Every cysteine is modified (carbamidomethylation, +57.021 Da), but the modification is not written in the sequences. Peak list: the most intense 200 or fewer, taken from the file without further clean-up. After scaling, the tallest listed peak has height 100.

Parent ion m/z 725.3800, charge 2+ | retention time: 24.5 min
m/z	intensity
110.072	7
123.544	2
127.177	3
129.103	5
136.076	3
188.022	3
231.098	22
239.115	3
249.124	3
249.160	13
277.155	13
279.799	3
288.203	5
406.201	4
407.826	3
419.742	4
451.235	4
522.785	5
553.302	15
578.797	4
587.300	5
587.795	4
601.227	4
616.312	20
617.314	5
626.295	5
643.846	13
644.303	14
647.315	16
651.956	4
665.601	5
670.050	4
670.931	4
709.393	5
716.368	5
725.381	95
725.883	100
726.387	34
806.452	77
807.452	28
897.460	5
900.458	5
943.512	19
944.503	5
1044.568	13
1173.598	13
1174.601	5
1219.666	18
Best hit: YLETHPRPPKPD
Probability correct: 99%
Modifications: none; Chemical formula: C66H100N18O19; Intensity explained: 87%; Protein: Metastasis-associated protein MTA1 (MTA1, Q13330); Organism: Homo sapiens; Precursor neutral mass: 1448.745 Da; Stretches of unproven order: P8-K10, P11-D12
Ion assignments: y2 +PD (231.098), y5 +PPK (553.302), y6 +R (709.393), y7 +P (806.452), y8 +H (943.512), y9 +T (1044.568), y9 2+ (522.785), y10 +E (1173.598), y10 2+ (587.300), y11 2+ +L (643.846), b2 +YL (277.155), b3 +E (406.201), b5 +TH (644.303), b7 +PR (897.460), b10 +PPK (1219.666), y10-NH3 2+ (578.797), b5-H2O (626.295), a2 (249.160), a5 (616.312), parent-H2O 2+ (716.368), parent 2+ (725.381), internal TH (239.115), imm(H) (110.072), imm(Y) (136.076), a5 iso1 (617.314), parent 2+ iso1 (725.883), parent 2+ iso2 (726.387), y7 iso1 (807.452), y10 iso1 (1174.601)

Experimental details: Taxon: Homo sapiens. The data were collected using HCD fragmentation.